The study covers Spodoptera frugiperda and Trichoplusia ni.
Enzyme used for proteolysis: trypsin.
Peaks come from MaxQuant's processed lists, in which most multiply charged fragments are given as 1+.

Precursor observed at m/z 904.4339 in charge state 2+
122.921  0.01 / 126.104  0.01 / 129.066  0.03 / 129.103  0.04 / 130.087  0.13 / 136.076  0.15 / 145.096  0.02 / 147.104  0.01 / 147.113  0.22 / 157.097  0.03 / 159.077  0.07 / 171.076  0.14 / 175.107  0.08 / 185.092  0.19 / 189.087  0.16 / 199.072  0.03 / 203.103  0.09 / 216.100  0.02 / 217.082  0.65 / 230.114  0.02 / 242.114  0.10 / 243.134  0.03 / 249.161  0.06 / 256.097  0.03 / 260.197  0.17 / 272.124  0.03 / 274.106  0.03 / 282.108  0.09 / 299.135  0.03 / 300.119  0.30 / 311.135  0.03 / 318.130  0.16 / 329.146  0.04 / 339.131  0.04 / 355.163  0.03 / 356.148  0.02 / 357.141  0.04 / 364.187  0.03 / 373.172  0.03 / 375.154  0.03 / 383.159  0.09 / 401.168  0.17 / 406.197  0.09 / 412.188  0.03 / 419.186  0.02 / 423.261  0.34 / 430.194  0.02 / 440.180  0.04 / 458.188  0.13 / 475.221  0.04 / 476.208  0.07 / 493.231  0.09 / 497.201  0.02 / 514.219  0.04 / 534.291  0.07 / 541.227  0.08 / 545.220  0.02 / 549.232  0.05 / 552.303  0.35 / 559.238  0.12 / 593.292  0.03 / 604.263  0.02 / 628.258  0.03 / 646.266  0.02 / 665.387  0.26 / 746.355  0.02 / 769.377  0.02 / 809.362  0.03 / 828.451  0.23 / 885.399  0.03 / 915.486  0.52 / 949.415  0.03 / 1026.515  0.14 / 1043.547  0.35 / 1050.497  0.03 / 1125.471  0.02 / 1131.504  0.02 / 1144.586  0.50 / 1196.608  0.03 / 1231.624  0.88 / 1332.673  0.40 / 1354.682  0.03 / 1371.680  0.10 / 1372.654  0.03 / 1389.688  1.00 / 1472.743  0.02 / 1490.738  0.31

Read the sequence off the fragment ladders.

The precursor appears at m/z 904.4339 with charge 2+; its neutral mass is 1806.853 Da.

From a start of water plus a proton (19.018), the y ions read from the C-terminal end:
y1 147.113: +128.095 = K
y2 260.197: +113.084 = L/I
y3 423.261: +163.064 = Y
y4 552.303: +129.042 = E
y5 665.387: +113.084 = L/I
y6 828.451: +163.064 = Y
y7 915.486: +87.035 = S
y8 1043.547: +128.061 = Q
y9 1144.586: +101.039 = T
y10 1231.624: +87.038 = S
y11 1332.673: +101.049 = T
y12 1389.688: +57.015 = G
y13 1490.738: +101.050 = T
Delta mass, final y ion to intact peptide (MH+): 317.12 = a gap that may be M + W (this step gives no order)

The b ions, taken from the N-terminus, build up from a proton (1.007):
b2 217.082: +216.075 = a gap that may be D + T, or E + S (this step gives no order)
b3 318.130: +101.048 = T

Together the steps give <216.075>TTGTSTQSYLEYLK, with each open stretch written as its mass. L is written for L/I.

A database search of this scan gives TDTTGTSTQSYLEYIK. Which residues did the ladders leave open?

Gap 216.075 -> TD (216.075)
Whole peptide: calculated 1806.852 Da, measured 1806.853.

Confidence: 99%
Annotated peaks:
y(1)-H2O	129.103
y(1)-NH3	130.087
imm(Y)	136.076
y(1)	147.113
int(TG)	159.077
int(TT-CO)	175.107
int(TT-H2O)	185.092
a(2)	189.087
b(2)-H2O	199.072
int(TT)	203.103
int(QS)	216.100
b(2)	217.082
int(TQ)	230.114
int(LE)	243.134
y(2)	260.197
b(3)-H2O	300.119
b(3)	318.130
int(SYL)	364.187
int(DTTG)	375.154
b(4)-H2O	401.168
int(YLE)	406.197
y(3)	423.261
b(5)-H2O	458.188
int(SYLE)	493.231
y(4)-H2O	534.291
y(4)	552.303
b(6)-H2O	559.238
b(7)-H2O	646.266
y(5)	665.387
y(6)	828.451
y(7)	915.486
y(8)-NH3	1026.515
y(8)	1043.547
b(11)-H2O	1125.471
y(9)	1144.586
y(10)	1231.624
y(11)	1332.673
y(12)-H2O	1371.680
y(12)-NH3	1372.654
y(12)	1389.688
y(13)-H2O	1472.743
y(13)	1490.738